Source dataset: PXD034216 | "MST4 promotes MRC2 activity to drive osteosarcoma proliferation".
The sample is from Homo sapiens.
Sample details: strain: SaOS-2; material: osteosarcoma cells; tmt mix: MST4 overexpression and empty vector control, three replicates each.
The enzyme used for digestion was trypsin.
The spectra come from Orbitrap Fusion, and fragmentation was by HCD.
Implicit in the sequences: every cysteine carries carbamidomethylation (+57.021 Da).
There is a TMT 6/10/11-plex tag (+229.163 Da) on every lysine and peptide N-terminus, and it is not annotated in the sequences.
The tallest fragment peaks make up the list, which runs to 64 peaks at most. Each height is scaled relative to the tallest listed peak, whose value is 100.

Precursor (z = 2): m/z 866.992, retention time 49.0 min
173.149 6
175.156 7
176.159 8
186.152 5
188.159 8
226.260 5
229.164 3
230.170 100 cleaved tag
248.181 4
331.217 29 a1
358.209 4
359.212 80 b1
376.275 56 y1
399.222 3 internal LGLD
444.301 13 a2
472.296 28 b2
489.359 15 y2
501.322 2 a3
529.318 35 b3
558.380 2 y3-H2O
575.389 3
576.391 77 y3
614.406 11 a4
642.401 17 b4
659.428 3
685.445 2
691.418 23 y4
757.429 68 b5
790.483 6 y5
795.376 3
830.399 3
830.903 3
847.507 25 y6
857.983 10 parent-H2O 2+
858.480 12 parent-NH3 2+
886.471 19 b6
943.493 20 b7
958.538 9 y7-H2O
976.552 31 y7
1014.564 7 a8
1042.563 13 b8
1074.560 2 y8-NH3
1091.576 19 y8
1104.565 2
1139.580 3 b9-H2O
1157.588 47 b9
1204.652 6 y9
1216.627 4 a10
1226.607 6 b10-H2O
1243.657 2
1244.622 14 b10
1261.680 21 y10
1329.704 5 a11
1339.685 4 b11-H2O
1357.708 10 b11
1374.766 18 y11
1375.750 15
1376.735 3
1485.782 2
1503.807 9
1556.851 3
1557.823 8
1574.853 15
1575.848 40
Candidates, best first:
1. ELGLDEGVDSLK | secure
Formula: C70[13C]8H131N15[15N]2O26
Cleavages seen: 11 of 11
Measured neutral mass: 1731.969 Da